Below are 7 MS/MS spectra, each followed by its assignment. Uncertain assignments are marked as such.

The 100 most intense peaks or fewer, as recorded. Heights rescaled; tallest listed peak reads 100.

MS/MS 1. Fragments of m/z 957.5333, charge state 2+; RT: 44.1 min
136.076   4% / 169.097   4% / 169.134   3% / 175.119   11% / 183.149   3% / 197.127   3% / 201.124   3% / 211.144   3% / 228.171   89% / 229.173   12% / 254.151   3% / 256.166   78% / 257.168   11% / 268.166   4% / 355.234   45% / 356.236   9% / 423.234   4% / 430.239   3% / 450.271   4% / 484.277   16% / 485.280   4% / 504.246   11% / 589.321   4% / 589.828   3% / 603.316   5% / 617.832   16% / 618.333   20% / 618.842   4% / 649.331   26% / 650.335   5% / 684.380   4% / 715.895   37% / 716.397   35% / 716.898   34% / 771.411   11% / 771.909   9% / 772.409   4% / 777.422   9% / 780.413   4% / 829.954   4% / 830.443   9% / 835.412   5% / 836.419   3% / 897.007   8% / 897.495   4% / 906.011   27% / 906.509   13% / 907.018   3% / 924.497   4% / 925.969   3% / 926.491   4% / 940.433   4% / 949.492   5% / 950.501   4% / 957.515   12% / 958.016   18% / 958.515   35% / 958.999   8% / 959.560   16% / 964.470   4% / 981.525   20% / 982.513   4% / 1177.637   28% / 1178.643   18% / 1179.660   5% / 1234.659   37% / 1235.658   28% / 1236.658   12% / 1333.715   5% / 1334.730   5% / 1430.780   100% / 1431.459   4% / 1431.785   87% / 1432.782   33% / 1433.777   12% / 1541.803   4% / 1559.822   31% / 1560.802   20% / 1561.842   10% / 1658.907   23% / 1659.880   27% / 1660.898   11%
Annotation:
175.119: y_1
423.234: y_3
649.331: y_5
777.422: y_6
924.497: y_7
981.525: y_8
1177.637: y_10
589.321: y_10²⁺
1234.659: y_11
617.832: y_11²⁺
1333.715: y_12
1430.780: y_13
715.895: y_13²⁺
1559.822: y_14
780.413: y_14²⁺
829.954: y_15²⁺
256.166: b_2
355.234: b_3
484.277: b_4
1541.803: y_14-H2O
771.411: y_14-H2O²⁺
228.171: a_2
169.134: internal-PV-CO
197.127: internal-PV
254.151: internal-PVG
450.271: internal-PVGPV
229.173: a_2 M+1
257.168: b_2 M+1
356.236: b_3 M+1
485.280: b_4 M+1
589.828: y_10²⁺ M+1
618.333: y_11²⁺ M+1
650.335: y_5 M+1
716.397: y_13²⁺ M+1
716.898: y_13²⁺ M+2
771.909: y_14-H2O²⁺ M+1
772.409: y_14-H2O²⁺ M+2
1178.643: y_10 M+1
1235.658: y_11 M+1
1236.658: y_11 M+2
1431.785: y_13 M+1
1432.782: y_13 M+2
1433.777: y_13 M+3
Rank 1: (cam)-VVVEPVGPVGFKPETFR
Match confidence: 70%

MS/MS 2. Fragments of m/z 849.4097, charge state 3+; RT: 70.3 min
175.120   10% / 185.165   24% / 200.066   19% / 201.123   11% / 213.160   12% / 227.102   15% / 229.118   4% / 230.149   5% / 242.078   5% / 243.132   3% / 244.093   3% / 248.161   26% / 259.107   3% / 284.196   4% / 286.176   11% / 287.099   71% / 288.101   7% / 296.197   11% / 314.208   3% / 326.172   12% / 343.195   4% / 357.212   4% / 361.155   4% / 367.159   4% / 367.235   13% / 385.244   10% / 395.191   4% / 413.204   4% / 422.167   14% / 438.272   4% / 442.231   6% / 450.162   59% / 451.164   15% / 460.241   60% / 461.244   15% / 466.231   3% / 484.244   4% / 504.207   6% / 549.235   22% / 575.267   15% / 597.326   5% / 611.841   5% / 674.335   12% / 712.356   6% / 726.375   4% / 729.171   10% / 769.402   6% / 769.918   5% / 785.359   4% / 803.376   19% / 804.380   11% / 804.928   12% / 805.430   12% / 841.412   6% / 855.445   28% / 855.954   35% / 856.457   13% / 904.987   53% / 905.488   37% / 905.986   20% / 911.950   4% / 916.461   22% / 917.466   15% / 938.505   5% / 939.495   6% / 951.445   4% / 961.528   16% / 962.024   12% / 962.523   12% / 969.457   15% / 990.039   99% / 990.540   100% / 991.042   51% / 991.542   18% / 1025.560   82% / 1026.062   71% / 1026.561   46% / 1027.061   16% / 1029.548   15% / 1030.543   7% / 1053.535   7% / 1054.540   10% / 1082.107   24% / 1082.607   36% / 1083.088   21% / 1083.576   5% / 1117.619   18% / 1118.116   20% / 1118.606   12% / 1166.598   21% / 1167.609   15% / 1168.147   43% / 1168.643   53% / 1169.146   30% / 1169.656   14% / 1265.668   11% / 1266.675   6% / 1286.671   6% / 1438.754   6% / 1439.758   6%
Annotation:
248.161: y_2
460.241: y_4
575.267: y_5
674.335: y_6
803.376: y_7
916.461: y_8
1029.548: y_9
287.099: b_2
450.162: b_3
549.235: b_4
230.149: y_2-H2O
442.231: y_4-H2O
259.107: a_2
422.167: a_3
326.172: internal-VPE
413.204: internal-PEVS
484.244: internal-PEVSA
597.326: internal-PEVSAL
288.101: b_2 M+1
451.164: b_3 M+1
461.244: y_4 M+1
804.380: y_7 M+1
917.466: y_8 M+1
1030.543: y_9 M+1
Rank 1: (cam)-DNYVPEVSALDQEIIEVDPDTK
Match confidence: 70%

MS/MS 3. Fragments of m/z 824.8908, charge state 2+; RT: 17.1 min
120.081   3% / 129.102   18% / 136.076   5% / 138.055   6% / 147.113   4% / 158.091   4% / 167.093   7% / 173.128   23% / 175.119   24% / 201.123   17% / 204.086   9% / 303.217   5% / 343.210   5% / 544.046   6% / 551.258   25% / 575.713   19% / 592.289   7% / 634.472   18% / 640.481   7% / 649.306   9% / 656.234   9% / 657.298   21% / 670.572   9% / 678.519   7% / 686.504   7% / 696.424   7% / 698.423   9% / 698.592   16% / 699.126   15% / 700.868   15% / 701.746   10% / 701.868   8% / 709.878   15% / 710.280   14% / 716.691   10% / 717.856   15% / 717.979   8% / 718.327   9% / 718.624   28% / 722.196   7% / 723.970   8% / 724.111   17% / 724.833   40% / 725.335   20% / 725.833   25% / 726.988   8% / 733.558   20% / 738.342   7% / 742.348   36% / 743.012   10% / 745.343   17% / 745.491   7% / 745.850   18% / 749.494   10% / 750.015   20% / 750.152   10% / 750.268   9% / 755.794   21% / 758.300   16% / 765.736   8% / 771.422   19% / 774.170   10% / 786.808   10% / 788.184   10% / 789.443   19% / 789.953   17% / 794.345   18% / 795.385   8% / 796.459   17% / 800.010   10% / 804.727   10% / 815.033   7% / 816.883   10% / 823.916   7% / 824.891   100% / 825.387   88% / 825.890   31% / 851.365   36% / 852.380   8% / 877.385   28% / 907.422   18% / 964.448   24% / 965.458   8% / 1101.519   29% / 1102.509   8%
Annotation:
175.119: y_1
303.217: y_2
592.289: y_4
794.345: y_6
907.422: y_7
1101.519: y_8
551.258: y_8²⁺
724.833: y_11²⁺
201.123: b_2
742.348: b_6
158.091: y_1-NH3
173.128: a_2
824.891: prec²⁺
120.081: F immonium
725.335: y_11²⁺ M+1
725.833: y_11²⁺ M+2
825.387: prec²⁺ M+1
825.890: prec²⁺ M+2
Rank 1: TVFAEH(cam)ISDEC(cam)KR
Match confidence: 60%
Alternatives: TVFAEHISD(cam)EC(cam)KR [5%]
Positional isomers that this scan does not fully resolve.

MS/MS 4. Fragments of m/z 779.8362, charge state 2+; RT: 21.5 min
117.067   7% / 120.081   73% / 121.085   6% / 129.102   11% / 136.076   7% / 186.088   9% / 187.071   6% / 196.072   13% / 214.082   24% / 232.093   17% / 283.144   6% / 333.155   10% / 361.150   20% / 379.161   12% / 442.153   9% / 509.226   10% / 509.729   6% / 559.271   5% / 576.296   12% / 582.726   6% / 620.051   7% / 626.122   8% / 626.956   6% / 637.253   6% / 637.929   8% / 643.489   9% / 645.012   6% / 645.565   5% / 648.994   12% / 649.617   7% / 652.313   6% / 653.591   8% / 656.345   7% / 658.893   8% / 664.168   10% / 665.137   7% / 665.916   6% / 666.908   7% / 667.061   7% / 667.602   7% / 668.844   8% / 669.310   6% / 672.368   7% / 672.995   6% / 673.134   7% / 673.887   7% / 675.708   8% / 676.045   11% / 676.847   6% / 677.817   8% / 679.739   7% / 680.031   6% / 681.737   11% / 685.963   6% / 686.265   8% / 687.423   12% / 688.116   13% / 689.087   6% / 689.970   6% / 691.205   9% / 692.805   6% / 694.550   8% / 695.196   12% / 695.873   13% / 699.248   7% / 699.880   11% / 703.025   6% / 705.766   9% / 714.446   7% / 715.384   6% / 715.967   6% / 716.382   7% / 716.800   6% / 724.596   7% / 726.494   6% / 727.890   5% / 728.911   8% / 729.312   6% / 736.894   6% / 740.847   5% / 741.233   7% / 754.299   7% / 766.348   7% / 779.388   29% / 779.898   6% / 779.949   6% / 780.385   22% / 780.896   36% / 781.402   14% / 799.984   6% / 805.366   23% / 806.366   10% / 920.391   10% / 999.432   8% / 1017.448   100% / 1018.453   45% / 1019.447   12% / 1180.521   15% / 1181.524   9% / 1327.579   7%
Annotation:
576.296: y_5
805.366: y_8
920.391: y_9
1017.448: y_10
509.226: y_10²⁺
1180.521: y_11
1327.579: y_12
232.093: b_2
379.161: b_3
754.299: b_6
129.102: y_1-H2O
559.271: y_5-NH3
999.432: y_10-H2O
214.082: b_2-H2O
361.150: b_3-H2O
117.067: a_1
442.153: internal-PDGGD
120.081: F immonium
136.076: Y immonium
121.085: F immonium M+1
509.729: y_10²⁺ M+1
806.366: y_8 M+1
1018.453: y_10 M+1
1181.524: y_11 M+1
Rank 1: (cam)-SSFYPDGGDQETAK
Match confidence: 35%

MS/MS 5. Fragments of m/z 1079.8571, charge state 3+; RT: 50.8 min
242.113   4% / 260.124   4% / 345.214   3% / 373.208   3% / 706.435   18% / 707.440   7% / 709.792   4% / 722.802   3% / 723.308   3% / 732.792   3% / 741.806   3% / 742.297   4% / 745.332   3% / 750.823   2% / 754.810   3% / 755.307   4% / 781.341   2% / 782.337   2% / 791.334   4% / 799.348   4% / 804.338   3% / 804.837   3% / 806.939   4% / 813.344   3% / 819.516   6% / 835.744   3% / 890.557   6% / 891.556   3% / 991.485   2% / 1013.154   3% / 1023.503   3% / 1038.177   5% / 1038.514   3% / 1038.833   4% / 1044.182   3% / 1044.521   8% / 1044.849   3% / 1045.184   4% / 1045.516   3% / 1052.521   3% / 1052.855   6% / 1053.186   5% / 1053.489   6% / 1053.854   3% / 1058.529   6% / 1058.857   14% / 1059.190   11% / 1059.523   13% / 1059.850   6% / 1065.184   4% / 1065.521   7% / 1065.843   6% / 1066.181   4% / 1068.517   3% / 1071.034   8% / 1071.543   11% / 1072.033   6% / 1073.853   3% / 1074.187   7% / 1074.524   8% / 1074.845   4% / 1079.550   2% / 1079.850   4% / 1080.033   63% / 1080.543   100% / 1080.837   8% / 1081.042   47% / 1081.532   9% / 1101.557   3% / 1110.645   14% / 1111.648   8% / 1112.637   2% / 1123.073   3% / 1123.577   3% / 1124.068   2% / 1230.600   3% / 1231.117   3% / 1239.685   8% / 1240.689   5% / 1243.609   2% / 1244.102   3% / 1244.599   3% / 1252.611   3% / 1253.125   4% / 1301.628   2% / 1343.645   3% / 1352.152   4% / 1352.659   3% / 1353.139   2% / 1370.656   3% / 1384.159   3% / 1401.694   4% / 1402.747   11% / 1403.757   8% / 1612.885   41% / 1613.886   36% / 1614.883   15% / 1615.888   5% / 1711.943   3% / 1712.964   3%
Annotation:
706.435: y_6
819.516: y_7
890.557: y_8
1110.645: y_10
1239.685: y_11
1402.747: y_12
1612.885: y_14
806.939: y_14²⁺
1711.943: y_15
1252.611: y_23²⁺
260.124: b_3
373.208: b_4
813.344: b_16²⁺
345.214: y_6-NH3²⁺
1243.609: y_23-H2O²⁺
242.113: b_3-H2O
754.810: b_15-H2O²⁺
804.338: b_16-H2O²⁺
1058.529: prec-CH4SO³⁺
1073.853: prec-H2O³⁺
1074.187: prec-NH3³⁺
1079.850: prec³⁺
707.440: y_6 M+1
755.307: b_15-H2O²⁺ M+1
804.837: b_16-H2O²⁺ M+1
891.556: y_8 M+1
1058.857: prec-CH4SO³⁺ M+1
1059.190: prec-CH4SO³⁺ M+2
1059.523: prec-CH4SO³⁺ M+3
1074.524: prec-NH3³⁺ M+1
1111.648: y_10 M+1
1240.689: y_11 M+1
1244.102: y_23-H2O²⁺ M+1
1244.599: y_23-H2O²⁺ M+2
1403.757: y_12 M+1
1613.886: y_14 M+1
1614.883: y_14 M+2
1615.888: y_14 M+3
Rank 1: TTGIVM(ox)DSGDGVTHTVPIYEGYALPHAILR, carrying a calcium ion in place of two protons (+37.947 Da) at an undetermined site
Match confidence: 40%

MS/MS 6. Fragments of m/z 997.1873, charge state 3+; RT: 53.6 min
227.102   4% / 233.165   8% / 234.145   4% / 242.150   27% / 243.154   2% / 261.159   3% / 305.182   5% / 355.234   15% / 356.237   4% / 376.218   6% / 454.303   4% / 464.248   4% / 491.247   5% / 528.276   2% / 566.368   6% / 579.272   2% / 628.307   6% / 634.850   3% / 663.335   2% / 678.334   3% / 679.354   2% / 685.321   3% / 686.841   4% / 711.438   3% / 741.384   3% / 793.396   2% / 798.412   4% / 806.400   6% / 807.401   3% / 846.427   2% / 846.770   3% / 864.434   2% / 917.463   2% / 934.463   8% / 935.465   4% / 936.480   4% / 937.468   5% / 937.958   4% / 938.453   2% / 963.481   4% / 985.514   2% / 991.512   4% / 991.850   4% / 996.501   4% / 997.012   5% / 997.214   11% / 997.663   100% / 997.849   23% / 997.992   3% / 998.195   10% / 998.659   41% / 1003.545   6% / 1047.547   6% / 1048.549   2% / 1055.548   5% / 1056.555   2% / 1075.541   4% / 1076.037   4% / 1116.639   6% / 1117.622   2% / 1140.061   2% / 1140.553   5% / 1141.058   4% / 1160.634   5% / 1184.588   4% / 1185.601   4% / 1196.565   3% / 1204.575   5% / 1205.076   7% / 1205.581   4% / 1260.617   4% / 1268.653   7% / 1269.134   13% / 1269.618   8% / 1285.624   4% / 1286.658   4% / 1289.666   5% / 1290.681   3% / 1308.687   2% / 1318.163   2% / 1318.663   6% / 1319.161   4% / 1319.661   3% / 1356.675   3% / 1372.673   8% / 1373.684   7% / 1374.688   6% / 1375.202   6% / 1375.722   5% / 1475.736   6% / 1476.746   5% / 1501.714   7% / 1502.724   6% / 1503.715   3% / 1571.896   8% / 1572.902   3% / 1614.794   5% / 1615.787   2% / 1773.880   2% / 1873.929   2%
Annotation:
234.145: y_2
305.182: y_3
376.218: y_4
491.247: y_5
685.321: y_6
798.412: y_7
1055.548: y_9
528.276: y_9²⁺
1184.588: y_10
1285.624: y_11
1372.673: y_12
686.841: y_12²⁺
1501.714: y_13
1614.794: y_14
1873.929: y_17
937.468: y_17²⁺
1075.541: y_19²⁺
1140.061: y_20²⁺
1204.575: y_21²⁺
1318.163: y_23²⁺
242.150: b_2
355.234: b_3
454.303: b_4
711.438: b_6
1003.545: b_8
1116.639: b_9
678.334: y_12-NH3²⁺
991.512: prec-NH3³⁺
243.154: b_2 M+1
356.237: b_3 M+1
991.850: prec-NH3³⁺ M+1
1056.555: y_9 M+1
1076.037: y_19²⁺ M+1
1140.553: y_20²⁺ M+1
1141.058: y_20²⁺ M+2
1185.601: y_10 M+1
1205.076: y_21²⁺ M+1
1205.581: y_21²⁺ M+2
1373.684: y_12 M+1
1374.688: y_12 M+2
1502.724: y_13 M+1
1503.715: y_13 M+2
1615.787: y_14 M+1
Rank 1: LQLVKEEYITSALESTEEKLH(cam)DAASK
Match confidence: 45%
Alternatives: LQLVKEEYITSALESTEEK(cam)LHDAASK [25%]
Positional isomers that this scan does not fully resolve.

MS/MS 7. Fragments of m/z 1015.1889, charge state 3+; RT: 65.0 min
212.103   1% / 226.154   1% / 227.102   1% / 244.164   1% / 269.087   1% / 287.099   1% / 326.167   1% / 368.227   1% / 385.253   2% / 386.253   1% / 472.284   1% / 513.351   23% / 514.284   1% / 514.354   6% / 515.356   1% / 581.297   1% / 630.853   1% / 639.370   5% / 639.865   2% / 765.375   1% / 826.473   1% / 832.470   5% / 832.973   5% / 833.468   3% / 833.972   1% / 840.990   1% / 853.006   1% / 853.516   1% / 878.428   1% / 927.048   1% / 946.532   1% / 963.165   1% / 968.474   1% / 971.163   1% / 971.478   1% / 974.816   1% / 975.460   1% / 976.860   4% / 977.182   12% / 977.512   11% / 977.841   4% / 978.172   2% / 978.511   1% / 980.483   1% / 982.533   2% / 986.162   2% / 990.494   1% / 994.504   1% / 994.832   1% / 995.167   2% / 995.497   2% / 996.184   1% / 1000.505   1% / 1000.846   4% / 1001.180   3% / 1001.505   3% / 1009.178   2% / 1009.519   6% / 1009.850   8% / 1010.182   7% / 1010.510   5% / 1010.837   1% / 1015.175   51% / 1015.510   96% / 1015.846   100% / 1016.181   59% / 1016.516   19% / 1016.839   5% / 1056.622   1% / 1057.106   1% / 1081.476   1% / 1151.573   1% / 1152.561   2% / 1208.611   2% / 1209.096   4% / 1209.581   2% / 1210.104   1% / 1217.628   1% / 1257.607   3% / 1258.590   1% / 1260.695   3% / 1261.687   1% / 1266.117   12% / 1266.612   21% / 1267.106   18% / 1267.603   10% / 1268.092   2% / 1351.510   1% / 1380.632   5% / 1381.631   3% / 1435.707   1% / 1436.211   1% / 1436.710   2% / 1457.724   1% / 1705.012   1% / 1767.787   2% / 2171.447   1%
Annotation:
385.253: y_3
513.351: y_4
826.473: y_7
639.370: y_11²⁺
832.470: y_14²⁺
946.532: y_16²⁺
1260.695: y_22²⁺
1081.476: b_11
1380.632: b_14
1208.611: b_23²⁺
1266.117: b_24²⁺
368.227: y_3-NH3
630.853: y_11-NH3²⁺
1257.607: b_24-NH3²⁺
1009.178: prec-H2O³⁺
1009.519: prec-NH3³⁺
226.154: internal-KP
386.253: y_3 M+1
514.354: y_4 M+1
515.356: y_4 M+2
832.973: y_14²⁺ M+1
833.468: y_14²⁺ M+2
833.972: y_14²⁺ M+3
1009.850: prec-NH3³⁺ M+1
1010.182: prec-NH3³⁺ M+2
1010.510: prec-NH3³⁺ M+3
1266.612: b_24²⁺ M+1
1267.106: b_24²⁺ M+2
1267.603: b_24²⁺ M+3
1381.631: b_14 M+1
Rank 1: DGNASGTTLLEALDC(cam)ILPPTRPTDKPLR + a sodium ion in place of a proton (+21.982 Da) (site open)
Match confidence: 40%

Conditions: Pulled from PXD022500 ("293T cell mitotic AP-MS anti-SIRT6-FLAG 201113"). The sample was sourced from Homo sapiens. The study asks how SIRT6 and the anaphase-promoting complex (APC/C) regulate each other during mitosis. HEK293T cells stably expressing FLAG-tagged SIRT6 or an empty vector were arrested in mitosis with paclitaxel, and anti-FLAG immunoprecipitates were analysed by affinity purification mass spectrometry to find SIRT6 interaction partners. Paclitaxel-arrested 293T cells lysed, anti-FLAG immunoprecipitation, SDS-PAGE, in-gel tryptic digestion; nano-LC C18 120 min gradient, Q Exactive HF-X DDA, ion trap CID MS/MS; Sequest HT/Proteome Discoverer and SAINT scoring. Experimental condition: strain: HEK293T; material: cells; treatment: paclitaxel (mitotic arrest); time: mitosis; medium: DMEM with 10% fetal bovine serum; extract: anti-FLAG immunoprecipitation, in-gel digest. For digestion, trypsin was used. Spectra were acquired by HCD fragmentation.